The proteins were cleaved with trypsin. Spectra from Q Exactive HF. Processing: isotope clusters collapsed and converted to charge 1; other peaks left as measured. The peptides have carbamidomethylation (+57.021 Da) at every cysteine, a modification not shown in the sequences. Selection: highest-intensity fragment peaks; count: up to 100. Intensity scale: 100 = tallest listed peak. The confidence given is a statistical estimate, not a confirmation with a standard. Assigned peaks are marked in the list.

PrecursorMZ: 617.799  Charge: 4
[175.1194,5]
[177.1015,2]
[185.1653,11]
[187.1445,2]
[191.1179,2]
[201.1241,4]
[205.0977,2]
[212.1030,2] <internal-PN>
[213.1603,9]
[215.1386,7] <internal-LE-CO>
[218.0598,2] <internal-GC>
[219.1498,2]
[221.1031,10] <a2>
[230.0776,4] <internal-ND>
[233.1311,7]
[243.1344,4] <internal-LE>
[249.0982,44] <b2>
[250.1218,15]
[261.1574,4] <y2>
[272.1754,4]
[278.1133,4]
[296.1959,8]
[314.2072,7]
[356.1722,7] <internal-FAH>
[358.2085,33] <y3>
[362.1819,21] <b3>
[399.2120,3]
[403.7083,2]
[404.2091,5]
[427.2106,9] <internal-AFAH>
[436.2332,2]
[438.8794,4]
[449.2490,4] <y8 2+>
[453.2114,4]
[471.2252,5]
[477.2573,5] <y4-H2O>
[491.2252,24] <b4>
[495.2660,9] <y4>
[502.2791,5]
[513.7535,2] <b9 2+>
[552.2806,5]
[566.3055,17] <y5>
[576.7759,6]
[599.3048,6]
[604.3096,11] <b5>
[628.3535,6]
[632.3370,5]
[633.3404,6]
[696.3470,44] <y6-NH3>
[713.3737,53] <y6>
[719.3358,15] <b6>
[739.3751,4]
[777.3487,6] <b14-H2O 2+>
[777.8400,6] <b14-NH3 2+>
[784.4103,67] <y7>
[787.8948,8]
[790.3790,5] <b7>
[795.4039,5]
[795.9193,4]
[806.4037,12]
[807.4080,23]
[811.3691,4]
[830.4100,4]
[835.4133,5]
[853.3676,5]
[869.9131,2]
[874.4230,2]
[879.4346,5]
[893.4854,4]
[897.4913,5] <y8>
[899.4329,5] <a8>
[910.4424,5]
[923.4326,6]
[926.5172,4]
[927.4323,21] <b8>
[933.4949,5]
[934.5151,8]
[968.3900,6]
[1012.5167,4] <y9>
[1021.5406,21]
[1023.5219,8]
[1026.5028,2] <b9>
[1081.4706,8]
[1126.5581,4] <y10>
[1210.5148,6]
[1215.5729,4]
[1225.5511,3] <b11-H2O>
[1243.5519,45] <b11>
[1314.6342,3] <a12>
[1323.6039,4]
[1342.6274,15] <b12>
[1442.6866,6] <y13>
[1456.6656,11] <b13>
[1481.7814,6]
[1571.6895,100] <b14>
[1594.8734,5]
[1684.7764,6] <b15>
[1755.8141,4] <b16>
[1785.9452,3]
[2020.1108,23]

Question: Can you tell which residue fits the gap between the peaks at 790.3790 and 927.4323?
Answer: gap=137.0533; residue=histidine (H); residue mass=137.0589

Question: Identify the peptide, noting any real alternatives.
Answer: [Gln->pyro-Glu]-QHLEIDAHVGCVNDLAFAHPNK [almost certain, 99%]